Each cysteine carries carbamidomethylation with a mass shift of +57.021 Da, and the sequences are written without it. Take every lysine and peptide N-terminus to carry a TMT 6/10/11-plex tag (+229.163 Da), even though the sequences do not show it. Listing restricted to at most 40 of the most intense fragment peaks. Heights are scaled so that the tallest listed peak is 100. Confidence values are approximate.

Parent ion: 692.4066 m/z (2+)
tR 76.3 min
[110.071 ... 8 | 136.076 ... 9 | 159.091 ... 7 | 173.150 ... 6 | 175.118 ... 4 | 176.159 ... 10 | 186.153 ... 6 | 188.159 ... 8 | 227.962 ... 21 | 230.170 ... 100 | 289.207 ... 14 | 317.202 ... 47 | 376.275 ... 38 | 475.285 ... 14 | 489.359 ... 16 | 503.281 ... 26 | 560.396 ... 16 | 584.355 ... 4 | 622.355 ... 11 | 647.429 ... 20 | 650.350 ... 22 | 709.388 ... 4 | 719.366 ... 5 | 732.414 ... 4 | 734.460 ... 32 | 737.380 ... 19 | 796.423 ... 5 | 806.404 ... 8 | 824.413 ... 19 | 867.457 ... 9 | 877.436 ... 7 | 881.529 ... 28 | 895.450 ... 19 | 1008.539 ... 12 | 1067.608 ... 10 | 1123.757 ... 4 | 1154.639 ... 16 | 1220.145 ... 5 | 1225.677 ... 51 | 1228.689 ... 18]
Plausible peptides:
- SWFSSALK (confidence 99%)
Mods: only the fixed ones; Matched intensity: 74%; Bond coverage: 7 of 7; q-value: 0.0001; Protein's organism: Drosophila melanogaster; Measured neutral mass: 1382.799 Da; Order taken from the database: none
Peak identities: 230.170 = cleaved tag; 317.202 = b1; 376.275 = y1; 734.460 = y5; 881.529 = y6; 503.281 = b2; 650.350 = b3; 647.429 = y4; 737.380 = b4; 824.413 = b5; 895.450 = b6; 489.359 = y2; 560.396 = y3; 475.285 = a2; 289.207 = a1; 1008.539 = b7; 622.355 = a3; 1067.608 = y7; 867.457 = a6; 806.404 = b5-H2O; 877.436 = b6-H2O; 159.091 = imm. W; 796.423 = a5; 719.366 = b4-H2O; 709.388 = a4

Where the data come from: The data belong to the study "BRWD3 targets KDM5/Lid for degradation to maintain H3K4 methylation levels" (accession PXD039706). Sample species: Drosophila melanogaster. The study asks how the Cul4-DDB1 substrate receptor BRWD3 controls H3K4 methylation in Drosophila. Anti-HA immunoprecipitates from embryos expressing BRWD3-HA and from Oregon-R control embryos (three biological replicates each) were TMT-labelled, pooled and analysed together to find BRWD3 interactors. Experimental condition: material: embryos; time: 18-24 h after egg laying; extract: anti-HA immunoprecipitation; mixed conditions: BRWD3-HA IP and Oregon-R control IP, 3 replicates each. The protease here was trypsin. The fragmentation method was HCD, and the measurements were made on Orbitrap Fusion.